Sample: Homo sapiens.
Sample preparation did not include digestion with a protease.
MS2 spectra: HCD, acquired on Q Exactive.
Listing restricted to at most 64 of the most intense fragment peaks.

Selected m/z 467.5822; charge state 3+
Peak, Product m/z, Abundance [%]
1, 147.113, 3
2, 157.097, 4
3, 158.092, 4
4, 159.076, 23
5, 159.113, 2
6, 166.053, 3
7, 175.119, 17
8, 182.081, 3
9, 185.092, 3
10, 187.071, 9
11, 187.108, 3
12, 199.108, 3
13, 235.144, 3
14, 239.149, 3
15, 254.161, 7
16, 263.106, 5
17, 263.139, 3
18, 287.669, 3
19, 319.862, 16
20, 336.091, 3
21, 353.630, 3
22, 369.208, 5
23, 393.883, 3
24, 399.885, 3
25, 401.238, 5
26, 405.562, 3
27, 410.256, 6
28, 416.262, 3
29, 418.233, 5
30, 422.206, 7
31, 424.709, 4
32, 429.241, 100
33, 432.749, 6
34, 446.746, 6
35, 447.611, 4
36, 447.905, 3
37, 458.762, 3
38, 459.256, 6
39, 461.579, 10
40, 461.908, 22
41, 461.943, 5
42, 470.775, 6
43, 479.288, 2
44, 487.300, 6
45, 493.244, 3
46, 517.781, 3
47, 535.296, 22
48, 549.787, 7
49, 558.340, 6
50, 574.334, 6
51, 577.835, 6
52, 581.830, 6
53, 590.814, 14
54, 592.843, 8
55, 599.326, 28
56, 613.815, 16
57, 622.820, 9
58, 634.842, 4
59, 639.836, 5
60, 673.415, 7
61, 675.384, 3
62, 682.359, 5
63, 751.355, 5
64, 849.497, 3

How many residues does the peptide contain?
12 residues long.

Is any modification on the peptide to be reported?
No modifications to list.

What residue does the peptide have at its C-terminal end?
R = arginine.

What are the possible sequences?
1. DAQERSRAALQR (0.99)

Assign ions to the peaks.
y1+ 175.119 | y3+ 416.262 | y4+ 487.300 | y5+ 558.340 | y7++ 401.238 | y8++ 479.288 | y10+++ 405.562 | y11+++ 429.241 | b2+ 187.071 | b7++ 422.206 | b9++ 493.244 | b10++ 549.787 | b11++ 613.815 | y1-NH3+ 158.092 | y8-NH3++ 470.775 | y9-NH3++ 535.296 | y10-NH3++ 599.326 | y11-NH3++ 634.842 | a2+ 159.076 | p-H2O+++ 461.579 | p-NH3+++ 461.908